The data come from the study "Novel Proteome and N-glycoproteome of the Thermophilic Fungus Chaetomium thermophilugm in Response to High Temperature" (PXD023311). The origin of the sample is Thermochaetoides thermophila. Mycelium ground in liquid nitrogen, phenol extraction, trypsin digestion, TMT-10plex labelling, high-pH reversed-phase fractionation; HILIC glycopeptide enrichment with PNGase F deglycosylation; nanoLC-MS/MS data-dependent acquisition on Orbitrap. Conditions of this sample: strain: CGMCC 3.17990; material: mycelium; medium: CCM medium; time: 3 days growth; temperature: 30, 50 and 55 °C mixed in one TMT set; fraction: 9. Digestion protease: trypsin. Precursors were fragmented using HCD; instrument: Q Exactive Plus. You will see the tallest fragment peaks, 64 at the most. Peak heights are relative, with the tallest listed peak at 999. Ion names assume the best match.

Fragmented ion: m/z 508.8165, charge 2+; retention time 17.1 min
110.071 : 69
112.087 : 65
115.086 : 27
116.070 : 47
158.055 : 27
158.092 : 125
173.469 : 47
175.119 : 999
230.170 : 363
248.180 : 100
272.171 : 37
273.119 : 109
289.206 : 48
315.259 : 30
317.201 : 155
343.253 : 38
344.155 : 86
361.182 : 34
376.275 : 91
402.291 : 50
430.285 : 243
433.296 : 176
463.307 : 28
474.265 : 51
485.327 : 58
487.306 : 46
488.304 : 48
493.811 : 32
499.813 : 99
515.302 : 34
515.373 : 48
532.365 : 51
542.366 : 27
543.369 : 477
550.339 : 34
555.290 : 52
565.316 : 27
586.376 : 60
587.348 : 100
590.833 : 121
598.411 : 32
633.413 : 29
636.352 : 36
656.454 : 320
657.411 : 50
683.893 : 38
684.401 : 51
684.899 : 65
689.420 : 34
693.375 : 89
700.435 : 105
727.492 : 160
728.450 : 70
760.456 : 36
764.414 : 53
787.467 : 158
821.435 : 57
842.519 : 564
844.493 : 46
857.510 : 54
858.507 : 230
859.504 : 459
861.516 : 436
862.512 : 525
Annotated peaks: 175.119 is y1; 361.182 is y3; 474.265 is y4; 587.348 is y5; 700.435 is y6; 317.201 is b1; 430.285 is b2; 543.369 is b3; 656.454 is b4; 727.492 is b5; 842.519 is b6; 158.092 is y1-NH3; 273.119 is y2-NH3; 344.155 is y3-NH3; 289.206 is a1; 402.291 is a2; 515.373 is a3; 499.813 is parent-H2O^2; 112.087 is immonium R-NH3; 230.170 is intact tag
Peptide candidates: {"[TMT6plex]-SIIIADR": "99%"}
Modified residues: a TMT 6/10/11-plex tag on the N-terminus
Formula: C42[13C]4H82N11[15N]O13
Theoretical neutral mass: 1015.6229 Da
Bonds covered: 6 of 6
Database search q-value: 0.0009
From protein: Diphthine methyl ester synthase (CTHT_0035270, G0S6Q9)
Protein positions: 52-58